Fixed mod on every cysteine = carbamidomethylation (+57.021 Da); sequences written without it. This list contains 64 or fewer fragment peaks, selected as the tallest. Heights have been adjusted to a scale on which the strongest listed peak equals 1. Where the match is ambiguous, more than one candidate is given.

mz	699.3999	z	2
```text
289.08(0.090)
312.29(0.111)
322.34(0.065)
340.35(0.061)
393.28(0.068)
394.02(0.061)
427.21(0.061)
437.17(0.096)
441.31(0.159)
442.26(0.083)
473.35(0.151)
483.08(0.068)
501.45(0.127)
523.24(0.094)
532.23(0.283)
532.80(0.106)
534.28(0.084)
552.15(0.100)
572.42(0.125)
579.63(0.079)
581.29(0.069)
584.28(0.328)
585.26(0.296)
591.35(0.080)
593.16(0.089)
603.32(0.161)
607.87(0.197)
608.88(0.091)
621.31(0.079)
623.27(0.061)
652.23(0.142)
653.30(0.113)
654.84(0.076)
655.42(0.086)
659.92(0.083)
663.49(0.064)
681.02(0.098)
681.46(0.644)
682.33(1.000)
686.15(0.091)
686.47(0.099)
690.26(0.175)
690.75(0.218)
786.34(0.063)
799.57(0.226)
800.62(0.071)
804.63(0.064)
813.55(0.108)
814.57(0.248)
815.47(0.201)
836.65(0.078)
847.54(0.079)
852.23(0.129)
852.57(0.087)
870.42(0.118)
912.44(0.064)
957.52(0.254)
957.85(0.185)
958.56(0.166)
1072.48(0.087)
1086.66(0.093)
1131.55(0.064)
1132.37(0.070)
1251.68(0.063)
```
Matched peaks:
501.45 → y5
572.42 → y6 +A
686.47 → y7 +N
799.57 → y8 +L
957.52 → y10 +SA
1086.66 → y11 +E
312.29 → b3 +TPL
441.31 → b4 +E
1251.68 → b13
852.57 → y9-H2O
581.29 → b6-H2O
690.75 → parent-H2O²⁺
800.62 → y8+i
Best match: TPLESALNAIVAAK, almost certain
Mods: none; Elemental formula: C62H108N16O20; Monoisotopic mass: 1396.7926 Da; Mass error: -5.2 ppm; Explained intensity: 19%; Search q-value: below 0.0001

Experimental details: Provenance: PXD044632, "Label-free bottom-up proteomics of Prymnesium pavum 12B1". The specimen is from Prymnesium parvum. Recorded for this sample: strain: 12B1; material: lyophilized cell pellet; extract: tryptic peptides (urea/SDS lysate). Digestion protease: trypsin. The peptide ions were fragmented by CID; the mass spectrometer was Orbitrap Fusion. Fragments were measured at unit resolution, so match them within 0.5 m/z.